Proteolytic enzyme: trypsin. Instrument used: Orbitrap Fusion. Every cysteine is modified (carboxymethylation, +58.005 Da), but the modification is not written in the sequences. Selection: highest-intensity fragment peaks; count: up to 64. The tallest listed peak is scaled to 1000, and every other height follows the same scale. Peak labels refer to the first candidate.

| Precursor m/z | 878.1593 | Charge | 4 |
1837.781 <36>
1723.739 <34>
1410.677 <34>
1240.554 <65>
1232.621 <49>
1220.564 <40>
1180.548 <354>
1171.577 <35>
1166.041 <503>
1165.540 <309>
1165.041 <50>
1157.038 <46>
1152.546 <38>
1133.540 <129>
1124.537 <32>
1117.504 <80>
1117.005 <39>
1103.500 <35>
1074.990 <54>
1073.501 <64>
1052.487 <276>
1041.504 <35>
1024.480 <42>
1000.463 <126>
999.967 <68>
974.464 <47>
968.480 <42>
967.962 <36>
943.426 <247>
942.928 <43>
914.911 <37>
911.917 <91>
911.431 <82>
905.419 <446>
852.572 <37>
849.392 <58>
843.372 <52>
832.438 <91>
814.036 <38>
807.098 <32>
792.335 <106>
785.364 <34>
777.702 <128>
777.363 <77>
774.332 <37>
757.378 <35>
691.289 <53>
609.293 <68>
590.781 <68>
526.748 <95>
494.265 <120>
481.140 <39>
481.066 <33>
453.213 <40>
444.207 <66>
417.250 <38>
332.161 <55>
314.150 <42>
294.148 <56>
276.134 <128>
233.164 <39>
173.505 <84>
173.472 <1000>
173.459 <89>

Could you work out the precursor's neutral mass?
A neutral mass of 3508.608 Da follows from (m/z − 1.00728) × 4.

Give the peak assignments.
1166.041 [y21++ 13C], 905.419 [b7], 1180.548 [b9], 1165.540 [y21++], 1052.487 [b8], 943.426 [y17++], 1133.540 [y21-CH4SO++], 276.134 [internal FQ], 777.702 [y21+++ 13C], 1000.463 [y18++ 13C], 494.265 [y4], 792.335 [b6], 526.748 [b8++], 1117.504 [y20++ 13C], 777.363 [y21+++], 999.967 [y18++], 609.293 [y5], 590.781 [b9++], 444.207 [b7-H2O++], 1240.554 [y10], 1073.501 [y19++], 849.392 [y15++], 294.148 [y2], 332.161 [internal PSF], 691.289 [b5], 974.464 [y8], 1157.038 [y21-NH3++], 314.150 [internal PSF-H2O], 453.213 [b7++], 1220.564 [y22-H2O++], 1117.005 [y20++], 1152.546 [a9], 774.332 [b6-H2O], 914.911 [y16++], 967.962 [y18-CH4SO++], 1103.500 [y9], 1041.504 [y19-CH4SO++], 1410.677 [y12]

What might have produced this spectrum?
- FRCPETLFQPSFIGMESAGIHETTYN(deam)SIM(ox)K	almost certain

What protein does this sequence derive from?
Actin, alpha skeletal muscle (ACTA1, P68137), residues 257 to 286 (not unique: other genes encoding it, 15).

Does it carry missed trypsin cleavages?
Cleavage did not occur after R2; the total is 1.

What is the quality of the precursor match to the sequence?
Error in ppm: +2.6 (calculated m/z 878.1570).

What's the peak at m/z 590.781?
m/z 590.781 = b9++; the first 9 residues (FRCPETLFQ), charge 2+.